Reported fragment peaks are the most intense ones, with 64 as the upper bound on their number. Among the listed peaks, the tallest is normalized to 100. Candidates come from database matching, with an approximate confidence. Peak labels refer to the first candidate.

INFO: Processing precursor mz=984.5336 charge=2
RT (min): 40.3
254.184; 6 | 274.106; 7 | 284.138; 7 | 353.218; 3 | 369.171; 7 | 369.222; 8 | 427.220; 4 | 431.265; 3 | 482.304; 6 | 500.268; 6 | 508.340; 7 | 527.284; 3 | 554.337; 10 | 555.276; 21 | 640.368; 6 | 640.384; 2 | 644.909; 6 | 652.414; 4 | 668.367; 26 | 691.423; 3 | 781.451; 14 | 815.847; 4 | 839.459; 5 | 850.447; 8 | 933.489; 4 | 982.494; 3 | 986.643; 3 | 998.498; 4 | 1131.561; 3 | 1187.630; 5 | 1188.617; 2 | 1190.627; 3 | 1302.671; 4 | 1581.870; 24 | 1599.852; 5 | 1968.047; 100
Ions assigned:
369.222: y3 +PPR
554.337: y5 +GK
839.459: y8 +AVD
1187.630: y11 +NSF
1581.870: y15
555.276: b6
668.367: b7 +L
781.451: b8 +L
1599.852: b16
369.171: b4-H2O
527.284: a6
640.368: a7
1968.047: prec
Potential peptides:
- LSADPALLNSFAVDGKPPR (85%)
Chemical formula: C88H142N24O27
Calculated mass: 1967.0476 Da
Precursor mass error: +2.6 ppm
Intensity explained: 69%
Bonds covered: 7 of 18
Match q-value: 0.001
Observed mass: 1967.053 Da
Termini: one end was not made by the enzyme

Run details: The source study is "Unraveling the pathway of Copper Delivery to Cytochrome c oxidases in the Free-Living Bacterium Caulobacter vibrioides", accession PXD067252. The sample originates from Caulobacter vibrioides NA1000. Conditions of this sample: strain: NA1000; material: whole cells. Protein cleavage by trypsin. Instrument = timsTOF Pro.